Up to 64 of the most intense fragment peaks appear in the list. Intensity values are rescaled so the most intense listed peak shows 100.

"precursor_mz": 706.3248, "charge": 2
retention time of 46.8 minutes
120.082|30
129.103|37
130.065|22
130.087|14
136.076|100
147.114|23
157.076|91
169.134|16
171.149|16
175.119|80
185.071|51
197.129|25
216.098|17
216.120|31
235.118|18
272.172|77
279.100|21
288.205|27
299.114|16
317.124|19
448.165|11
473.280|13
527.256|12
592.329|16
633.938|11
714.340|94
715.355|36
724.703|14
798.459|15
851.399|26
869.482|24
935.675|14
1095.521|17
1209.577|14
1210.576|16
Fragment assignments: y1 (175.119), y2 (272.172), y6 (714.340), y7 (851.399), y9 (1095.521), y10 (1209.577), b2 (317.124), b3 (448.165), b2-H2O (299.114), y10+i (1210.576)
Top hit: W[Oxidation]NMLHPSEEPR
Chance of being right: 75%
Also possible: WNM[Oxidation]LHPSEEPR 25%
Source protein: Pyruvate dehydrogenase E1 component (aceE, B4F0Y8)
Location: 776-786

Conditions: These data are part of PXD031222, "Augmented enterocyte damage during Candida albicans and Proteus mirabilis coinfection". Organisms in this study: Candida albicans and Proteus mirabilis HI4320. Conditions of this sample: strain: HI4320; medium: KBM cell culture medium; treatment: none (unconditioned medium); time: 5 h. The proteins underwent trypsin digestion. Run on Q Exactive HF.